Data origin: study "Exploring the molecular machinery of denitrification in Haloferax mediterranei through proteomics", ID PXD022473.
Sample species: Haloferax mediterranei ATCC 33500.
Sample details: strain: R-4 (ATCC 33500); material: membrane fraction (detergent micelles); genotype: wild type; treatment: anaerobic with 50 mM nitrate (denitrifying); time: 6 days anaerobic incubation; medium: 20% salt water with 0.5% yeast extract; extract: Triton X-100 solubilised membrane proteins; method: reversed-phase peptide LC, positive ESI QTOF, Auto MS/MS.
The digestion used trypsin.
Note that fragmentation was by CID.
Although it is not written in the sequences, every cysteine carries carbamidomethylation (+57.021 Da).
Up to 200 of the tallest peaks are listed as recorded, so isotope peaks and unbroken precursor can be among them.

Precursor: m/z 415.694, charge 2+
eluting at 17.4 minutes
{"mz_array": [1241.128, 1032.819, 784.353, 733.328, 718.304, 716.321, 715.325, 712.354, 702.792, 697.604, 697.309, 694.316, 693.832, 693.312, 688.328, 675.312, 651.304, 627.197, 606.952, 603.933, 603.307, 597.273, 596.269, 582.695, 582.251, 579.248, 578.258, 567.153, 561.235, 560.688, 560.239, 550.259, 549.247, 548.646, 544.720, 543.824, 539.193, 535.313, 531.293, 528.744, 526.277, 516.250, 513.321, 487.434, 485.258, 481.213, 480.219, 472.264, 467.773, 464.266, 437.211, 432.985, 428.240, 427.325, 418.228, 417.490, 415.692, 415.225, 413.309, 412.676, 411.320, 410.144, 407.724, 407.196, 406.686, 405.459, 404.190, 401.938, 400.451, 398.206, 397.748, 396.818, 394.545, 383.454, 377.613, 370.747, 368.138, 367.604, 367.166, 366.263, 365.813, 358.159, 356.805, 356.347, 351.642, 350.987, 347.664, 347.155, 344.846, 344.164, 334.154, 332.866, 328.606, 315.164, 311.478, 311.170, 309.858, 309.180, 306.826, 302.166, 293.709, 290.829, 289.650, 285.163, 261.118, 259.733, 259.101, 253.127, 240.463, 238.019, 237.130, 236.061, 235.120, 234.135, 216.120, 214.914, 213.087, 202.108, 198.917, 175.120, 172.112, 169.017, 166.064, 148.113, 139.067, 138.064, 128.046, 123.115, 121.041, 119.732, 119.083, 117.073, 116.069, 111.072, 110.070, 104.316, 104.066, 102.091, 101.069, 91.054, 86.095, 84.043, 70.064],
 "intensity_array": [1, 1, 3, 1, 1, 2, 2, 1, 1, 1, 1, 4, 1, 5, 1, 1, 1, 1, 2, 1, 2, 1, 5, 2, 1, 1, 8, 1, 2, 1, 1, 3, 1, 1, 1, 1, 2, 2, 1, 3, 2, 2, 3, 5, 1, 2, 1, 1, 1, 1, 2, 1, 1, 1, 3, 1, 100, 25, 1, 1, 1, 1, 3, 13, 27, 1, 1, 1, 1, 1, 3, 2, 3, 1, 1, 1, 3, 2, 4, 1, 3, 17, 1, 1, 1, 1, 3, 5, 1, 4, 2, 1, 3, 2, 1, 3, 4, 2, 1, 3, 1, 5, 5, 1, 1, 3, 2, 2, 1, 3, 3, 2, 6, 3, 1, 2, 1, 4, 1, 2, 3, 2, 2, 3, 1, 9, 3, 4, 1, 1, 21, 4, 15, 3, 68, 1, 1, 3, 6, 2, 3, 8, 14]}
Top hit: HPDLDHP
Estimated confidence: 50%
Alternative assignments: another sequence or form - 50%
What each peak is:
* 116.07 = y1
* 253.13 = y2
* 596.27 = y5
* 693.31 = y6
* 235.12 = b2
* 578.26 = b5
* 715.33 = b6
* 358.16 = b6^2
* 675.31 = y6-18
* 560.24 = b5-18
* 697.31 = b6-18
* 550.26 = a5
* 406.69 = p-18^2
* 415.69 = p^2
* 213.09 = int PD
* 70.06 = imm P
* 86.10 = imm L/I
* 110.07 = imm H
* 111.07 = imm H 13C
* 117.07 = y1 13C
* 597.27 = y5 13C
* 694.32 = y6 13C